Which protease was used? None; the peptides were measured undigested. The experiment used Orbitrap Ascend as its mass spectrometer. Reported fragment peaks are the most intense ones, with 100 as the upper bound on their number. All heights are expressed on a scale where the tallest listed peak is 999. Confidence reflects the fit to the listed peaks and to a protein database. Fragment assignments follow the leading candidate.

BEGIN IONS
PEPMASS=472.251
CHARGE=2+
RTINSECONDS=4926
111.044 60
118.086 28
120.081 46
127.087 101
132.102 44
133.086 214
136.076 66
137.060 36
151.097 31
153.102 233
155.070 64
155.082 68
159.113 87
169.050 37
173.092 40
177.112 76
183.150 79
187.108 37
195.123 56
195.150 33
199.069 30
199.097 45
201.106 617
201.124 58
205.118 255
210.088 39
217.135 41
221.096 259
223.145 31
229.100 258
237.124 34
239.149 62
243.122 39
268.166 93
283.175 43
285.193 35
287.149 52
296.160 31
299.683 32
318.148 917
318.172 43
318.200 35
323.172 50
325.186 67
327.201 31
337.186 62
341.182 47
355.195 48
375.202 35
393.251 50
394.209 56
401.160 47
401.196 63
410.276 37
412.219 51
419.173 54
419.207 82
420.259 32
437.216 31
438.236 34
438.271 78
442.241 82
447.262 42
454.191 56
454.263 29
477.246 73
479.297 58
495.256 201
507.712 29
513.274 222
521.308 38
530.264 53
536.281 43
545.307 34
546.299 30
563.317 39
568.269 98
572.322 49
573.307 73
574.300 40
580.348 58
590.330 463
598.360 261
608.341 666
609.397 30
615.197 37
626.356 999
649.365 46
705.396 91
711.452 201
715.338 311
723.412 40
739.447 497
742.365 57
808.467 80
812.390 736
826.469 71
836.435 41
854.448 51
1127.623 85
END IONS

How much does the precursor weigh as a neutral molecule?
942.487 Da, from (m/z − 1.00728) × 2.

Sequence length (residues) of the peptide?
It contains 10 residues.

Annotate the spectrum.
[(626.356, "b7+"), (318.148, "y3+"), (608.341, "b7-H2O+"), (598.360, "a7+"), (221.096, "y2+"), (513.274, "b6+"), (495.256, "b6-H2O+"), (127.087, "a2+"), (268.166, "b3+"), (705.396, "b8-H2O+"), (155.082, "b2+"), (325.186, "b4+"), (394.209, "b5-H2O+"), (854.448, "b9+"), (412.219, "b5+"), (836.435, "b9-H2O+"), (723.412, "b8+")]

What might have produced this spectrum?
GPLGSTIPMA
Reliability: 99%